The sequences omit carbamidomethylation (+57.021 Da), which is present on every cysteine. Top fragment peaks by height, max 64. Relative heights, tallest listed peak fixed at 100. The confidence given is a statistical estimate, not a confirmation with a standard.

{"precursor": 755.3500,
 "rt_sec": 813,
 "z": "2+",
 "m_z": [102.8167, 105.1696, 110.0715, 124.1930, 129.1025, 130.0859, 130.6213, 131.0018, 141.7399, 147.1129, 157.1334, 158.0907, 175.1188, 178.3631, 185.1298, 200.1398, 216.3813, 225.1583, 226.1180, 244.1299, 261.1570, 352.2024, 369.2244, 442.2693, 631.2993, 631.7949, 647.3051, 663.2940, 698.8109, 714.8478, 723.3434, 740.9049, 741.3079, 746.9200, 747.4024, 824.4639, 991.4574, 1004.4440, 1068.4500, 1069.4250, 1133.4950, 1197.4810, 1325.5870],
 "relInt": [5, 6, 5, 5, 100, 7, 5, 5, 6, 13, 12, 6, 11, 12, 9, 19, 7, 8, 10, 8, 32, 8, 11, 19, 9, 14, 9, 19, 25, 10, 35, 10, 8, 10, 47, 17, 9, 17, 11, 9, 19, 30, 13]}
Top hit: LAKECM(ox)LQ(deam)EENK
Confidence: 0.80
Interpreted peaks:
* 147.11 = y1 +K
* 261.16 = y2 +N
* 1068.45 = y8
* 1197.48 = y9 +E
* 1325.59 = y10 +K
* 663.29 = y10^2+
* 698.81 = y11^2+ +A
* 185.13 = b2 +LA
* 442.27 = b4 +KE
* 991.46 = b8
* 129.10 = y1-H2O
* 130.09 = y1-NH3
* 244.13 = y2-NH3
* 1004.44 = y8-CH4SO
* 157.13 = a2

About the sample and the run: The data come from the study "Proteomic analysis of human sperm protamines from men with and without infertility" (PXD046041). The sample material stems from Homo sapiens. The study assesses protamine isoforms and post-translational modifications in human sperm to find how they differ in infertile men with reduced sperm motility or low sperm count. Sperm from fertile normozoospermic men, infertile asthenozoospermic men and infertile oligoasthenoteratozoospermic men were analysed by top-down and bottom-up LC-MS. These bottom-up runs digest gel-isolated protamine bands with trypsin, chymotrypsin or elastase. Sample details: material: sperm; extract: acid-extracted protamines, gel bands of protamine 1 and 2. The enzyme used for digestion was trypsin. For these measurements the instrument was Orbitrap Fusion Lumos.